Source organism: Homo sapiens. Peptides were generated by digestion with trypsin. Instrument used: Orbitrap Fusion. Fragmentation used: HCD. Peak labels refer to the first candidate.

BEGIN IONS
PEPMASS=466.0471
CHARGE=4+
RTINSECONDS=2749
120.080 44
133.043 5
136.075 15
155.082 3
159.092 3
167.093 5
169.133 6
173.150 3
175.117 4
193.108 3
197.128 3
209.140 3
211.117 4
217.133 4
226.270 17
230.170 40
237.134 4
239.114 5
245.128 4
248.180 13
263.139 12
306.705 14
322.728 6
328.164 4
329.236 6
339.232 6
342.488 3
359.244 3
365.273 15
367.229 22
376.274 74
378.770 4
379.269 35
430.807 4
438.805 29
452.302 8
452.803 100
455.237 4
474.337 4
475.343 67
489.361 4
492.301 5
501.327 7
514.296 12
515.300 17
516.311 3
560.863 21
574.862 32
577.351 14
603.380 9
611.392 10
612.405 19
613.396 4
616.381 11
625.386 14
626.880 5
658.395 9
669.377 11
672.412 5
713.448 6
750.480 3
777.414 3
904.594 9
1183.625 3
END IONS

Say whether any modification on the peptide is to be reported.
Yes, it is modified: a TMT 6/10/11-plex tag on the N-terminus, a TMT 6/10/11-plex tag on K1 and a TMT 6/10/11-plex tag on K10.

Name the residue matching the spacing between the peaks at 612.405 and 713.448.
The peaks are 101.043 apart, matching threonine (T) with residue mass 101.048.

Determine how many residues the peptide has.
Residues: 10.

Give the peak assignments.
y1 = 376.274, y2 = 475.343, y3 = 612.405, y3++ = 306.705, y4 = 713.448, b2++ = 322.728, b3++ = 379.269, b4 = 904.594, b4++ = 452.803, b5++ = 501.327, b6++ = 574.862, b7++ = 625.386, y1-NH3 = 359.244, b7-H2O++ = 616.381, HV-CO internal = 209.140, TH-CO internal = 211.117, FP-CO internal = 217.133, HV internal = 237.134, TH internal = 239.114, FP internal = 245.128, F immonium = 120.080, cleaved tag = 230.170

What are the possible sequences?
(tmt)-K(tmt)GLFPFTHVK(tmt) [high]

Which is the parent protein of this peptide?
Crk-like protein (CRKL, P46109), residues 283 to 292.